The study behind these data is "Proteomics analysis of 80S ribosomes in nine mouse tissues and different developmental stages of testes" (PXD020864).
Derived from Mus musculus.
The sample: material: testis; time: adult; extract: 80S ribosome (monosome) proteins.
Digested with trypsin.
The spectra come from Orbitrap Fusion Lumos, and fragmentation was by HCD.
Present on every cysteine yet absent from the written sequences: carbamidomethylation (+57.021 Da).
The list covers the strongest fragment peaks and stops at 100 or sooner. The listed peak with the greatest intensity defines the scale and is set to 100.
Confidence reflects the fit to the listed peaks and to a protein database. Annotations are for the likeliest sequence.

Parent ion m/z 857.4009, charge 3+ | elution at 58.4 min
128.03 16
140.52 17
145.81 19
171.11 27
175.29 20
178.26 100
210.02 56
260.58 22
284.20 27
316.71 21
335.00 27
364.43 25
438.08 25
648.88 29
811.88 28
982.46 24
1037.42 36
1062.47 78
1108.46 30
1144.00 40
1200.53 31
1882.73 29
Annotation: 171.11 = b2; 284.20 = b3; 982.46 = y18(2+); 1037.42 = y9; 1062.47 = y19(2+); 1108.46 = y10; 1144.00 = y20(2+); 1200.53 = y21(2+)
Rank 1: VALYCDQVLQGSKAEDAEEAMSR (confidence 90%)
Molecular formula: C106H172N30O40S2
Calculated mass: 2569.1789 Da
Precursor error: +0.8 ppm
Bond coverage: 6 of 22
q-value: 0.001
Protein's organism: Mus musculus
Observed mass: 2569.181 Da
Residues the ladder does not order: V1-A2, D6-K13, E15-R23